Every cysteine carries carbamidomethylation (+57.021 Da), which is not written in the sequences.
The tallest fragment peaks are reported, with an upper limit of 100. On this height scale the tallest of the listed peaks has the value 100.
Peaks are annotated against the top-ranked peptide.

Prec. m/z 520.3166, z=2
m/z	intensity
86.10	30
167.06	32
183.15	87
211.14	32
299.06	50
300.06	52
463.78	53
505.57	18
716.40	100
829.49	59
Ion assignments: 716.40 [y6+], 829.49 [y7+ +I], 463.78 [y8++ +P], 211.14 [b2+ +LP], 183.15 [a2+], 86.10 [immonium L/I]
Leading candidate: LPIGENIRK
How sure: fairly confident, 90%
Modifications: none
Formula: C46H82N14O13
Theoretical neutral mass: 1038.6186 Da
Precursor error: +0.1 ppm
Share of listed intensity explained: 70%
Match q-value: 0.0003
Residues the ladder does not order: G4-K9

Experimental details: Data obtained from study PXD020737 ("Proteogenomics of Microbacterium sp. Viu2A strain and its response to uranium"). The sample was sourced from Microbacterium sp. Experimental condition: strain: Viu2A. enzyme=trypsin. Data were collected on Q Exactive HF.